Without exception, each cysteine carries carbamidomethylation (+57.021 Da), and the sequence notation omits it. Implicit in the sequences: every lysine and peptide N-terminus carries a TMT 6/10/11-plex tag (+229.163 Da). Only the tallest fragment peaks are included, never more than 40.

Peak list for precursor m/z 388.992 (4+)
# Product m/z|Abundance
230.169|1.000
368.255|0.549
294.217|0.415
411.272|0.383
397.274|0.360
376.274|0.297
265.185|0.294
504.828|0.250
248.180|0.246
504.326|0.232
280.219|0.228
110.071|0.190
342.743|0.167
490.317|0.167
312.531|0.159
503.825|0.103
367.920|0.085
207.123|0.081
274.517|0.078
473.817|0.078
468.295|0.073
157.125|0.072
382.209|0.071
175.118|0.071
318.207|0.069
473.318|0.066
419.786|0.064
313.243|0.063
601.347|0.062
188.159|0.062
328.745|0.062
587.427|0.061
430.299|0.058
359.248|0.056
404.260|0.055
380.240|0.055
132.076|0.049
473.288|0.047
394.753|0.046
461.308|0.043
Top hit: KPHNQNK
Probability: 0.99
Calculated mass: 1551.9454 Da; Explained intensity: 48%; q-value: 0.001; Order taken from the database: none
Ion assignments: y1 = 376.274, y2 = 490.317, b1 = 587.427, b1++ = 294.217, b2++ = 342.743, b3++ = 411.272, b3+++ = 274.517, b4++ = 468.295, b4+++ = 312.531, y1-NH3 = 359.248, y2-NH3 = 473.288, y3-NH3 = 601.347, H immonium = 110.071, cleaved tag = 230.169

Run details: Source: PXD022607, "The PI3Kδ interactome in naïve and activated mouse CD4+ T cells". Sample organism: Mus musculus. Affinity purification of biotin-tagged PI3K p110δ from primary mouse CD4+ T cells, compared with control purifications from BirA-only mice, identifies the p110δ interactome. Purifications from unstimulated and TCR-stimulated cells were compared, and the interactome of naïve CD4+ T cells was compared with that of IL-2-expanded T cell blasts. Three independent experiments were TMT10plex-labelled and pooled. The sample: material: CD4+ T cell blasts; extract: streptavidin affinity purification; mixed: p110δ-AviTag vs control pull-down, unstimulated vs TCR-stimulated. The digestion used trypsin. Acquisition details: instrument Q Exactive Plus, fragmentation HCD.